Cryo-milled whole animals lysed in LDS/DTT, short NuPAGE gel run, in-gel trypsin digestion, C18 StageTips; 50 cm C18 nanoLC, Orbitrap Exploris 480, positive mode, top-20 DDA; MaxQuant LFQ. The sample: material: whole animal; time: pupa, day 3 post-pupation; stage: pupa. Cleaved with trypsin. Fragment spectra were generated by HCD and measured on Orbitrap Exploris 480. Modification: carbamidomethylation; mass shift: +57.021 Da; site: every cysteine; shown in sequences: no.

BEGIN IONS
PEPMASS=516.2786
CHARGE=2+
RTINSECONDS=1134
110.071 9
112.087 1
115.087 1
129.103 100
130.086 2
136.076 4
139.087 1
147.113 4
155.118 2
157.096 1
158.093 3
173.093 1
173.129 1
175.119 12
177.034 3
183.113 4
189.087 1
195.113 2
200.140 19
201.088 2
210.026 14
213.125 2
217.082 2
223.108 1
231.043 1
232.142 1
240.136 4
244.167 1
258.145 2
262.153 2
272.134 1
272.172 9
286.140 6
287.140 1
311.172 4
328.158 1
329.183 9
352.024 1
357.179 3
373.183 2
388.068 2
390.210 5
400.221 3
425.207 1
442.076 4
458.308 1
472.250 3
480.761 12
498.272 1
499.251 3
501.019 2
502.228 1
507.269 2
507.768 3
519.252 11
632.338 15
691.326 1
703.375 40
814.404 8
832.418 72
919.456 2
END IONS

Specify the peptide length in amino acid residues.
It has 9 residues.

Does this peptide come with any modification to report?
None.

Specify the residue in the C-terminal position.
Residue: arginine (R).

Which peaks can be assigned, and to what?
y1 = 175.12 | y2 = 262.15 | y3 = 390.21 | y4 = 519.25 | y5 = 632.34 | y6 = 703.38 | y7 = 832.42 | y8++ = 480.76 | b2 = 200.14 | b3 = 329.18 | b4 = 400.22 | y1-NH3 = 158.09 | y3-NH3 = 373.18 | y4-NH3 = 502.23 | y7-H2O = 814.40 | y8-NH3++ = 472.25 | b2-NH3 = 183.11 | b3-H2O = 311.17 | parent-H2O++ = 507.27 | parent-NH3++ = 507.77 | int(EA-CO) = 173.09 | int(EA) = 201.09 | int(KE-H2O) = 240.14 | int(KE) = 258.15 | immonium R-NH3 = 112.09

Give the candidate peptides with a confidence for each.
AKEALEQSR [0.99]

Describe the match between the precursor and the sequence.
That is an error of +1.9 ppm, since the calculated m/z is 516.2776.